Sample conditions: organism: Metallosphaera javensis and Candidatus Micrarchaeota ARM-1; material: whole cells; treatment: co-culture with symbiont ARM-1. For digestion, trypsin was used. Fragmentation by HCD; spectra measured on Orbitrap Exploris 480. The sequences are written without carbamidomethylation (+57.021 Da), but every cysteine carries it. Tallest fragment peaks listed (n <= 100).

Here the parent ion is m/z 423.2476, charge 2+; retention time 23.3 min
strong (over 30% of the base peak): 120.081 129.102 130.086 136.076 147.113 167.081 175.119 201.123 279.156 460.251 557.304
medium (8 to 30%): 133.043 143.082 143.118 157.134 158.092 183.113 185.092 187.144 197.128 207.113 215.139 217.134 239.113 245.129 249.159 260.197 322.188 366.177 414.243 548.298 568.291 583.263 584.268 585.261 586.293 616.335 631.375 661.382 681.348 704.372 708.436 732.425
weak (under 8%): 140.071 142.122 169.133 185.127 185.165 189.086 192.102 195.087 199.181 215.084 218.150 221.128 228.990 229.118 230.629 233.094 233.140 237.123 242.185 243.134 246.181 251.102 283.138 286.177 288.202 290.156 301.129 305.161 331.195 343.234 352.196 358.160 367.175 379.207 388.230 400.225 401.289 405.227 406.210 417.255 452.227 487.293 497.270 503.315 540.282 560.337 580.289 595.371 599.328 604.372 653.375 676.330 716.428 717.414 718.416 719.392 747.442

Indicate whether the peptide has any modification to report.
No modifications to list.

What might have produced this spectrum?
HTLAYLK 0.95

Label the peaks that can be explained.
y1-H2O+ at 129.102 | y1-NH3+ at 130.086 | imm. Y at 136.076 | y1+ at 147.113 | b2+ at 239.113 | y2-H2O+ at 242.185 | y2+ at 260.197 | b3+ at 352.196 | b4-H2O+ at 405.227 | p-H2O++ at 414.243 | b5-H2O+ at 568.291 | b5+ at 586.293 | y6+ at 708.436

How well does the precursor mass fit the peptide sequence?
The error is 0.0 ppm, given a calculated m/z of 423.2476.

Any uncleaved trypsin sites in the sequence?
It has none.